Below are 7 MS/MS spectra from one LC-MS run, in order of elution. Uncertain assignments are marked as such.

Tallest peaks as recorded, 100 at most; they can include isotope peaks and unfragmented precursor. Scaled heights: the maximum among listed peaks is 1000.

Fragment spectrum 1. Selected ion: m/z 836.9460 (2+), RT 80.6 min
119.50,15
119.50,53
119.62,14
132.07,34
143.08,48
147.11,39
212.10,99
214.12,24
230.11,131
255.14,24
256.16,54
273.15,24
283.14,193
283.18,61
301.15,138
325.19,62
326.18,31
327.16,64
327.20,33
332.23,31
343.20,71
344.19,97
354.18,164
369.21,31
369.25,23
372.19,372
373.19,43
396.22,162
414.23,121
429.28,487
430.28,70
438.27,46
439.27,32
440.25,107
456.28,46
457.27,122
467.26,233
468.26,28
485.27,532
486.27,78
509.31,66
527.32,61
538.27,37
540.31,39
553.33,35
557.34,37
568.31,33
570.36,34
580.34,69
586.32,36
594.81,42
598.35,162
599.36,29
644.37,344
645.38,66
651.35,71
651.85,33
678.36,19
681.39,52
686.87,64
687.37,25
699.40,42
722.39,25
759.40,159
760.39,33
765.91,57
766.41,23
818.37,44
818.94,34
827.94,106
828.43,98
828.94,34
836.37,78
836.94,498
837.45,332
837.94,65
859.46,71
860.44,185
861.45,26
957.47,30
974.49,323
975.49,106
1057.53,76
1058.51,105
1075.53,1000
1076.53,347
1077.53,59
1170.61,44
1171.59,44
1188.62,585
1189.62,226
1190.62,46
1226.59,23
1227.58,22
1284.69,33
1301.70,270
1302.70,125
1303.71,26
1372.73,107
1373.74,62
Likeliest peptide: AASAALITNTNSQPK(+58.01)K (confidence 0.75)
Ion assignments:
- b2, 143.08
- y1, 147.11
- b3-H2O, 212.10
- b3, 230.11
- internal-AAL, 256.16
- a4, 273.15
- b4-H2O, 283.14
- b4, 301.15
- internal-SAAL, 343.20
- a5, 344.19
- b5-H2O, 354.18
- internal-AALI, 369.25
- b5, 372.19
- b5 isotope, 373.19
- a6, 457.27
- b6-H2O, 467.26
- b6-H2O isotope, 468.26
- b6, 485.27
- b6 isotope, 486.27
- y9^2, 538.27
- y4-H2O, 540.31
- a7, 570.36
- b7-H2O, 580.34
- y10^2, 594.81
- b7, 598.35
- b7 isotope, 599.36
- y11^2, 651.35
- y11^2 isotope, 651.85
- y12-NH3^2, 678.36
- b8-H2O, 681.39
- y12^2, 686.87
- y12^2 isotope, 687.37
- b8, 699.40
- y13^2, 722.39
- y6, 759.40
- y14^2, 765.91
- y14^2 isotope, 766.41
- precursor-H2O^2, 827.94
- precursor^2, 836.94
- precursor^2 isotope, 837.45
- precursor^2 2nd isotope, 837.94
- y7, 860.44
- y7 isotope, 861.45
- y8, 974.49
- y8 isotope, 975.49
- y9-H2O, 1057.53
- y9-NH3, 1058.51
- y9, 1075.53
- y9 isotope, 1076.53
- y9 2nd isotope, 1077.53
- y10-H2O, 1170.61
- y10-NH3, 1171.59
- y10, 1188.62
- y10 isotope, 1189.62
- y10 2nd isotope, 1190.62
- b13-NH3, 1226.59
- b13-NH3 isotope, 1227.58
- y11, 1301.70
- y11 isotope, 1302.70
- y11 2nd isotope, 1303.71
- y12, 1372.73
- y12 isotope, 1373.74

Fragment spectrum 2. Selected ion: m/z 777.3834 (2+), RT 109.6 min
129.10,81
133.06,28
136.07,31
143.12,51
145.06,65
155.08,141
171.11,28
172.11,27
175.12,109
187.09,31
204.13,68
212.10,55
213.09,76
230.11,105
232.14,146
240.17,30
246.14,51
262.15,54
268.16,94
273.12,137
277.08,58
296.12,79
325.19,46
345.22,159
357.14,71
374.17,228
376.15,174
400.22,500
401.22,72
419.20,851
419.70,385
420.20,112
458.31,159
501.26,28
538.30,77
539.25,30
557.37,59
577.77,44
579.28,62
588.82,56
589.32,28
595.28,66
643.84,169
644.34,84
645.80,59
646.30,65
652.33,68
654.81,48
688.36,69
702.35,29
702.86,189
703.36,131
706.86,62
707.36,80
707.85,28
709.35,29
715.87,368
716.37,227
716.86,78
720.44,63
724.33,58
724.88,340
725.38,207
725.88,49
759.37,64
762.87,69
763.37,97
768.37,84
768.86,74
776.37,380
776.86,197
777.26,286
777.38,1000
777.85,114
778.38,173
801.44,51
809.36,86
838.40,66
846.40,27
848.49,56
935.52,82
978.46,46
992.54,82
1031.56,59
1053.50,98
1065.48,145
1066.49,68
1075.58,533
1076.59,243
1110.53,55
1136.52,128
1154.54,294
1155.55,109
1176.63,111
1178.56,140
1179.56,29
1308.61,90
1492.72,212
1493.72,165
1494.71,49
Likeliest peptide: ASATAHIGETNTPGLGG (confidence 0.99)
Molecular formula: C64H104N20O25
Specificity: one end was not made by the enzyme
Residues the ladder does not order: A1-A3, T4-H6, G8-E9, T10-N11, P13-G14
Ion assignments:
- y2, 133.06
- b3-H2O, 212.10
- b3, 230.11
- y3, 246.14
- internal-PGL, 268.16
- internal-PGLG, 325.19
- y5, 400.22
- y5 isotope, 401.22
- y6, 501.26
- b6, 539.25
- b12^2, 577.77
- b14-H2O^2, 645.80
- b14-NH3^2, 646.30
- b7, 652.33
- b14^2, 654.81
- b15-H2O^2, 702.35
- precursor-H2O^2, 768.37
- precursor-NH3^2, 768.86
- precursor^2, 777.38
- b9, 838.40
- b11, 1053.50
- b12-H2O, 1136.52
- b12, 1154.54
- b12 isotope, 1155.55
- b14, 1308.61

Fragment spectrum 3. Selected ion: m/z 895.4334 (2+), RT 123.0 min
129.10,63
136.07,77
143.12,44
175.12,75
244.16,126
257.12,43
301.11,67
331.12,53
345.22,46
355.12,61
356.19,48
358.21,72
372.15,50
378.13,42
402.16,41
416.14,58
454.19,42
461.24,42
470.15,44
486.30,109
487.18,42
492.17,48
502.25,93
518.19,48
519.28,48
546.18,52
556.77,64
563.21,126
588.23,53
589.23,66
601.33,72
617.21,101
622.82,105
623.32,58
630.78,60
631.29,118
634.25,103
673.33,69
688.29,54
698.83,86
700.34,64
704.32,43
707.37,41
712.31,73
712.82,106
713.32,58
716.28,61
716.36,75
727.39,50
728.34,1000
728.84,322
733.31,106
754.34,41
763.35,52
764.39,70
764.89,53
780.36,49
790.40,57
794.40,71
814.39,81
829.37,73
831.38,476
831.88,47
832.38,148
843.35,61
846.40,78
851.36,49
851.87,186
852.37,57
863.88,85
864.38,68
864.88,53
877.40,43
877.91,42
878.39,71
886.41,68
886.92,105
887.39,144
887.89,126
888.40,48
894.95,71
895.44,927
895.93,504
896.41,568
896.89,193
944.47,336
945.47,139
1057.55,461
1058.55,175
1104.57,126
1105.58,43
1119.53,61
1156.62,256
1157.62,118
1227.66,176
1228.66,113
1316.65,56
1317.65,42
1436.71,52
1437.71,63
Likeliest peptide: FDDNAAVIIN(+0.98)DDKNPK (confidence 0.99)
Molecular formula: C77H120N20O29
Residues the ladder does not order: F1-D2, P15-K16
Ion assignments:
- y1-H2O, 129.10
- y2, 244.16
- internal-NAA, 257.12
- internal-DNA, 301.11
- internal-NAAV, 356.19
- y3, 358.21
- internal-DNAA, 372.15
- b3, 378.13
- internal-DDNA, 416.14
- y4, 486.30
- b4, 492.17
- b5-NH3, 546.18
- b5, 563.21
- y5, 601.33
- b6-NH3, 617.21
- b6, 634.25
- b7-NH3, 716.28
- y6, 716.36
- b7, 733.31
- y14^2, 764.39
- y14^2 isotope, 764.89
- b8-NH3, 829.37
- y7, 831.38
- y7 isotope, 832.38
- b8, 846.40
- precursor-NH3^2, 886.92
- precursor^2, 895.44
- y8, 944.47
- y8 isotope, 945.47
- y9, 1057.55
- y9 isotope, 1058.55
- y10, 1156.62
- y10 isotope, 1157.62
- y11, 1227.66
- y11 isotope, 1228.66

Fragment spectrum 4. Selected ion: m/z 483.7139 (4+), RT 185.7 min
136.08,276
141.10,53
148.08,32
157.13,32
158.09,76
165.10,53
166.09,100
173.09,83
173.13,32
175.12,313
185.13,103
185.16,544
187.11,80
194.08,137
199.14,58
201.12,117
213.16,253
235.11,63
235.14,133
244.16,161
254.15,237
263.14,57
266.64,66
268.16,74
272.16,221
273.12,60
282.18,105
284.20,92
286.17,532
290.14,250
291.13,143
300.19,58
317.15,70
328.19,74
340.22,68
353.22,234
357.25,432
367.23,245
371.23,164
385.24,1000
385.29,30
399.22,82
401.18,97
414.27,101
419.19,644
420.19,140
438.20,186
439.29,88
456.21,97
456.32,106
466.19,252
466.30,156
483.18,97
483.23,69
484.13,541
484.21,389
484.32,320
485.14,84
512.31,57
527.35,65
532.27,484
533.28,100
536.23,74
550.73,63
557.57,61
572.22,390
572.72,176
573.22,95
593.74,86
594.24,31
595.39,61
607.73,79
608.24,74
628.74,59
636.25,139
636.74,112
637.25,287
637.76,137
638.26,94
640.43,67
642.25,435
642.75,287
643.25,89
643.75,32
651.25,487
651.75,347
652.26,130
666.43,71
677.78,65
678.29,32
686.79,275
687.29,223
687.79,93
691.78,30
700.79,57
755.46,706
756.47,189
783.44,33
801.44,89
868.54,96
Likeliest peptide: YVTYSAFTGDASVLEDR with a calcium ion in place of two protons (+37.947 Da); the site is not settled (confidence 0.40)
Ion assignments:
- imm Y, 136.08
- y1-NH3, 158.09
- y1, 175.12
- a2, 235.14
- b2, 263.14
- y4^2, 266.64
- y2-NH3, 273.12
- y2, 290.14
- y3-H2O, 401.18
- y3, 419.19
- y3 isotope, 420.19
- y4, 532.27
- y4 isotope, 533.28
- y10^2, 550.73

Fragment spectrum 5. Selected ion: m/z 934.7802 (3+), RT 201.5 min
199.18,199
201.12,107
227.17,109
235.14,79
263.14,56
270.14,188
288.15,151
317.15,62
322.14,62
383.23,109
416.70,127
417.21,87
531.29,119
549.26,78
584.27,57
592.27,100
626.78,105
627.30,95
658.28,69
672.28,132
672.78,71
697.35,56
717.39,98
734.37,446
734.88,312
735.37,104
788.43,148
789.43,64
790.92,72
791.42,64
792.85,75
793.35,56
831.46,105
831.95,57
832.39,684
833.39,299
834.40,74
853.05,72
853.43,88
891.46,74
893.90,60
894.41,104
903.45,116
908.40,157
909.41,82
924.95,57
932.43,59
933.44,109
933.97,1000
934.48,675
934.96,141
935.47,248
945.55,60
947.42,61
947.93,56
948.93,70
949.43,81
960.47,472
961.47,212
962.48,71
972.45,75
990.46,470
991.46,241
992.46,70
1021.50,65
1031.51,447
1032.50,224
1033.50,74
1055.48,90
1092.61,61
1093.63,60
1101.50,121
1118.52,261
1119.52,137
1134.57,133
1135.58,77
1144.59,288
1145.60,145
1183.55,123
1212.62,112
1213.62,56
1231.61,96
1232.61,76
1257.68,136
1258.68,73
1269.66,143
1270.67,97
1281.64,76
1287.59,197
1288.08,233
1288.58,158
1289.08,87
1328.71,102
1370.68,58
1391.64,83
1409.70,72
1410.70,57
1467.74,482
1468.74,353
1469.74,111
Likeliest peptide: LLPADSEHSAIFQC(+57.02)LQGTPWSDTAR isolated at M+2 (confidence 0.90)
Molecular formula: C122H186N34O40S
Residues the ladder does not order: P3-A10, G17-T18, P19-W20, S21-R25
Ion assignments:
- a2, 199.18
- b2, 227.17
- y7^2, 416.70
- y5, 549.26
- internal-PWSDTA, 658.28
- y7, 832.39
- y7 isotope, 833.39
- y7 2nd isotope, 834.40
- b9-H2O, 932.43
- b9-H2O isotope, 933.44
- y17-H2O^2, 960.47
- y9-H2O, 972.45
- y9, 990.46
- y9 isotope, 991.46
- y9 2nd isotope, 992.46
- b10, 1021.50
- y10-NH3, 1101.50
- y10, 1118.52
- y10 isotope, 1119.52
- b11, 1134.57
- b11 isotope, 1135.58
- y11, 1231.61
- y11 isotope, 1232.61
- b12, 1281.64
- y23^2, 1287.59
- y23^2 isotope, 1288.08
- y23^2 2nd isotope, 1288.58
- y23^2 3rd isotope, 1289.08
- y12, 1391.64
- b13, 1409.70
- b13 isotope, 1410.70

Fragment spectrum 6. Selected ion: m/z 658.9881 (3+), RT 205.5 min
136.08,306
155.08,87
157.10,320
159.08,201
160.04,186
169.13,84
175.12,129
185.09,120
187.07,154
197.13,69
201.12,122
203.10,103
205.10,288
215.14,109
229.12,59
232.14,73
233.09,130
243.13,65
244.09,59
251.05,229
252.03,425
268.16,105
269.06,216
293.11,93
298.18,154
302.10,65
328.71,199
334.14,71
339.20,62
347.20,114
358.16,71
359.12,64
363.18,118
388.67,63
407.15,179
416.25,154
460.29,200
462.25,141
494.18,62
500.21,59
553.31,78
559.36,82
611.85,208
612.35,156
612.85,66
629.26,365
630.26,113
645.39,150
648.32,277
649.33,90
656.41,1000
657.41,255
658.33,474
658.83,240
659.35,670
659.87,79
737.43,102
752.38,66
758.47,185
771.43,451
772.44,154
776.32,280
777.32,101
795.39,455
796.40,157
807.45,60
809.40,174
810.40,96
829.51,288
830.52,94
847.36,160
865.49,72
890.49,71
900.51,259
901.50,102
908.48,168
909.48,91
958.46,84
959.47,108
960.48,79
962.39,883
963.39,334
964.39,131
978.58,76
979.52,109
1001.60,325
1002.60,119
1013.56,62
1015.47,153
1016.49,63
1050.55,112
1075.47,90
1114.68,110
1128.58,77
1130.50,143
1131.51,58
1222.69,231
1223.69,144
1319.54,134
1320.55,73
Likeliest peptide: M(+15.99)IQE(-18.01)EFADLEDPVLTAR (confidence 0.60) or M(+15.99)IQEE(-18.01)FADLEDPVLTAR (confidence 0.30)
The site of the modification is ambiguous.
Ion assignments under the best match:
- y1, 175.12
- b2-CH4SO, 197.13
- y6^2, 328.71
- internal-FAD, 334.14
- y3, 347.20
- internal-DLE, 358.16
- y4, 460.29
- b4, 500.21
- b5, 629.26
- b5 isotope, 630.26
- y6, 656.41
- y6 isotope, 657.41
- y7, 771.43
- y7 isotope, 772.44
- b6, 776.32
- b6 isotope, 777.32
- b7, 847.36
- b8, 962.39
- b8 isotope, 963.39
- b8 2nd isotope, 964.39
- y9, 1013.56
- b9, 1075.47
- y10, 1128.58
- b11, 1319.54
- b11 isotope, 1320.55

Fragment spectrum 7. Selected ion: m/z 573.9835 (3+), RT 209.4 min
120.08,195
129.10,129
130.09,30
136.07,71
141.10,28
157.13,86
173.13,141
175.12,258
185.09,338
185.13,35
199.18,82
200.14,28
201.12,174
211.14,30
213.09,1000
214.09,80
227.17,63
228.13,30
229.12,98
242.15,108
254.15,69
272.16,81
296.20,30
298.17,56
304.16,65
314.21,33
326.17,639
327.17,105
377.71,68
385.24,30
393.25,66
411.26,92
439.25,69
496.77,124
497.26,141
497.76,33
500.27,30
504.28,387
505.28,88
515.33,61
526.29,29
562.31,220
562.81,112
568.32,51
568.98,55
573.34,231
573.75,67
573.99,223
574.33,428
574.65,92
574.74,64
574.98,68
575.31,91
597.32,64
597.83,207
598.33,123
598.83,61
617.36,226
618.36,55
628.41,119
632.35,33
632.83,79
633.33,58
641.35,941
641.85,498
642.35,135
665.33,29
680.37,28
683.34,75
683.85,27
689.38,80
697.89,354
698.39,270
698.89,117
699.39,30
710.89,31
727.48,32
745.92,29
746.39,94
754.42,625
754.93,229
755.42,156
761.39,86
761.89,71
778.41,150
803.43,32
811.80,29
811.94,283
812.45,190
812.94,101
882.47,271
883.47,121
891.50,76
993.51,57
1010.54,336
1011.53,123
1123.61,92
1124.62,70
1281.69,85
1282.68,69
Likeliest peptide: PDLLSAIQQHISIER (confidence 0.99)
Molecular formula: C75H126N22O24
Specificity: one end was not made by the enzyme
Residues the ladder does not order: S12-I13
Ion assignments:
- internal-AI-CO, 157.13
- internal-LS-CO, 173.13
- y1, 175.12
- a2, 185.09
- internal-AI, 185.13
- internal-LL-CO, 199.18
- internal-LS, 201.12
- b2, 213.09
- b2 isotope, 214.09
- internal-LL, 227.17
- internal-DL, 229.12
- internal-IQ, 242.15
- internal-LSA-H2O, 254.15
- internal-LSA, 272.16
- internal-LLS-H2O, 296.20
- a3, 298.17
- y2, 304.16
- internal-LLS, 314.21
- b3, 326.17
- b3 isotope, 327.17
- y6^2, 377.71
- internal-LLSA, 385.24
- a4, 411.26
- b4, 439.25
- y8-H2O^2, 496.77
- y8-NH3^2, 497.26
- y8-NH3^2 isotope, 497.76
- y4, 504.28
- y4 isotope, 505.28
- b5, 526.29
- y9^2, 562.31
- y9^2 isotope, 562.81
- precursor^3, 573.99
- b6, 597.32
- y10^2, 597.83
- y10^2 isotope, 598.33
- y10^2 2nd isotope, 598.83
- y5, 617.36
- y5 isotope, 618.36
- y11-H2O^2, 632.35
- y11-NH3^2, 632.83
- y11^2, 641.35
- y11^2 isotope, 641.85
- y11^2 2nd isotope, 642.35
- y12-NH3^2, 689.38
- y12^2, 697.89
- y12^2 isotope, 698.39
- y12^2 2nd isotope, 698.89
- y12^2 3rd isotope, 699.39
- y13-NH3^2, 745.92
- y6, 754.42
- y6 isotope, 755.42
- y14-NH3^2, 803.43
- y14^2, 811.94
- y14^2 isotope, 812.45
- y14^2 2nd isotope, 812.94
- y7, 882.47
- y7 isotope, 883.47
- y8-NH3, 993.51
- y8, 1010.54
- y8 isotope, 1011.53
- y9, 1123.61
- y9 isotope, 1124.62
- y11, 1281.69

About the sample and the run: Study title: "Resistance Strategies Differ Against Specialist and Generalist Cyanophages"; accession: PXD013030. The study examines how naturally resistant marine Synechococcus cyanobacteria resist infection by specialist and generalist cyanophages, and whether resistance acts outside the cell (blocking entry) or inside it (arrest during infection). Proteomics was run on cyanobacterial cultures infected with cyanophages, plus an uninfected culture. Sample conditions: organism: Synechococcus; treatment: cyanophage infection. Peptides were generated by digestion with trypsin. Instrument and fragmentation method: Q Exactive, HCD.